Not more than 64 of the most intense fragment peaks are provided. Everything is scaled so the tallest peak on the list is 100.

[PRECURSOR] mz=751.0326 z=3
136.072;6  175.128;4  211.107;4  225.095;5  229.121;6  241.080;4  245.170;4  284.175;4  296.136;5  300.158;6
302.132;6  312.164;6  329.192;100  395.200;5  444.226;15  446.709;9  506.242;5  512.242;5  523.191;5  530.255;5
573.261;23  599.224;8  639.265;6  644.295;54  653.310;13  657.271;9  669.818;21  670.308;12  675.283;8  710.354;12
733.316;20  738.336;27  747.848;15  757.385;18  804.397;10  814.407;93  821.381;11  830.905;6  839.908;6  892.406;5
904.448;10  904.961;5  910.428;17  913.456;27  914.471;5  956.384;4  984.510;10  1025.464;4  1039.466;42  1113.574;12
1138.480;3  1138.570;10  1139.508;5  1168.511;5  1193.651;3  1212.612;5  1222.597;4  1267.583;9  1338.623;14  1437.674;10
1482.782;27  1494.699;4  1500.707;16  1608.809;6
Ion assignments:
329.192: y3
814.407: y8
644.295: y6
1039.466: b10
913.456: y9
738.336: b7
573.261: y5
669.818: b13++
757.385: y7
910.428: b9
747.848: b15++
444.226: y4
1338.623: b13
710.354: b14-H2O++
1113.574: y11
821.381: b8-H2O
904.448: b18++
1437.674: b14
804.397: b16++
984.510: y10
1267.583: b12
446.709: b9-H2O++
639.265: b6
839.908: b17++
302.132: internal-TAE
312.164: y3-NH3
830.905: b17-H2O++
395.200: b4
225.095: b2
296.136: b3
892.406: b9-H2O
1212.612: y12
1494.699: b15
ID: SHAVDEVTAEVEAVGLAEDPGR, probability 99%
PTMs: none
Elemental formula: C94H151N27O37
Matched intensity: 73%
Neutral mass: 2250.076 Da

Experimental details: The sample: organism: Physcomitrella patens. Digestion protease: trypsin. The data come from TripleTOF 5600.